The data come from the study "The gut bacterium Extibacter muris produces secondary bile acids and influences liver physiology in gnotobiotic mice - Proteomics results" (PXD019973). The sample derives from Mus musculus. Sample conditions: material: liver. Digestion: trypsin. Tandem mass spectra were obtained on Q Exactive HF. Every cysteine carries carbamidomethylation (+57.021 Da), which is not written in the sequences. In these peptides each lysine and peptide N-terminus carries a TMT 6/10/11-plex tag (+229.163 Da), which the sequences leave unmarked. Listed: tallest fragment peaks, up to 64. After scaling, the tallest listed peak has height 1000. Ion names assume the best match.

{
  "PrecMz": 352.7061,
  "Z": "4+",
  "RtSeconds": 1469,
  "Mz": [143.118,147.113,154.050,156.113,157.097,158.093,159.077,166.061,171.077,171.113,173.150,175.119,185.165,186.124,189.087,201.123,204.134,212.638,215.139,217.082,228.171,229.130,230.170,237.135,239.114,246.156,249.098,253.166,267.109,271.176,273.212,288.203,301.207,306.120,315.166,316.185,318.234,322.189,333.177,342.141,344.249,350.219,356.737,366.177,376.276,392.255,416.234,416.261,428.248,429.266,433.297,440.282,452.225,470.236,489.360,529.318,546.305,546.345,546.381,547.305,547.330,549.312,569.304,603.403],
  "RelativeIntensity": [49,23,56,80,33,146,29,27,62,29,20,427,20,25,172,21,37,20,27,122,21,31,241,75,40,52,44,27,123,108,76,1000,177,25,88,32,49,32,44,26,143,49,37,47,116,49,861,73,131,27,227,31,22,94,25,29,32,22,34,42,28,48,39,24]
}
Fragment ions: 175.119 y1 +R, 246.156 y2 +A, 416.261 y4 +GL, 301.207 b1 +A, 428.248 b6++, 158.093 y1-NH3, 229.130 y2-NH3, 440.282 b2-NH3, 273.212 a1, 230.170 tag ion
Best candidate: ARPSVDHGLAR
Match probability: 98%
Formula: C57[13C]4H103N20[15N]O17
Intensity explained: 23%
Bond coverage: 5 of 10
Protein: 2-oxoadipate dehydrogenase complex component E1 (Dhtkd1, A2ATU0)
Position in protein: 49-59
Taxon: Mus musculus
Neutral mass: 1406.795 Da
Residues whose order the peaks leave open: R2-D6, G8-L9